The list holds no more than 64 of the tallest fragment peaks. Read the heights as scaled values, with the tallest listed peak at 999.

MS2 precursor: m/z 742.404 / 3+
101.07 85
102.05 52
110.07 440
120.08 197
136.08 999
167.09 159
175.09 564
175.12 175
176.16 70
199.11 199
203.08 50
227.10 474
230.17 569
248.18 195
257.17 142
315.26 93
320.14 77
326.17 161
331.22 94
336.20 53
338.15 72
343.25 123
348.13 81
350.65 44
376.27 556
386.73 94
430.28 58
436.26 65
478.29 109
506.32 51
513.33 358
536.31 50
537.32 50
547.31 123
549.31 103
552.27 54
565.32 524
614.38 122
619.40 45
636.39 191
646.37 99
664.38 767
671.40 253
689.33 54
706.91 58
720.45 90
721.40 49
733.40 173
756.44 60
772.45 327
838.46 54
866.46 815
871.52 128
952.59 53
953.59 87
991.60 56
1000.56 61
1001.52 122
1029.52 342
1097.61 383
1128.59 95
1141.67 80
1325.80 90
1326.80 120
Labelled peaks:
y1 376.27
y2 513.33
y2^2 257.17
y3 614.38
y4 671.40
y4^2 336.20
y5 772.45
y5^2 386.73
y6 871.52
y6^2 436.26
y7 1000.56
y8 1097.61
y8^2 549.31
b1 331.22
b2 478.29
b3 565.32
b4 664.38
b5 866.46
b6 1029.52
b7 1128.59
b3-H2O 547.31
b4-H2O 646.37
a3 537.32
a4 636.39
a5 838.46
a6 1001.52
int. PE-CO 199.11
int. PE 227.10
int. VPE 326.17
E immonium 102.05
H immonium 110.07
F immonium 120.08
Y immonium 136.08
tag ion 230.17
Assignment: (tmt)-TFSVW(ox)YVPEVTGTHK(tmt) [90%]
Calculated monoisotopic mass: 2224.1934 Da; Protein match: Filamin-A (FLNA, P21333); Precursor neutral mass: 2224.190 Da

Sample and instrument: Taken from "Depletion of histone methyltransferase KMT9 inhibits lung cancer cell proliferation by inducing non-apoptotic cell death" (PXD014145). Sample species: Homo sapiens. The study asks what the histone methyltransferase KMT9 does in lung cancer cells. A549 lung adenocarcinoma cells were transfected with control siRNA or siRNA against KMT9alpha (4 replicates each), and proteomes were compared by TMT multiplexing alongside RNA-Seq and functional assays. Recorded for this sample: strain: A549; material: cells; time: 3 days after transfection; medium: DMEM with 10% fetal calf serum; mixed conditions: siControl and siKMT9alpha knock-down, 4 replicates each. Protein cleavage by trypsin. Fragmentation by HCD; spectra measured on Q Exactive.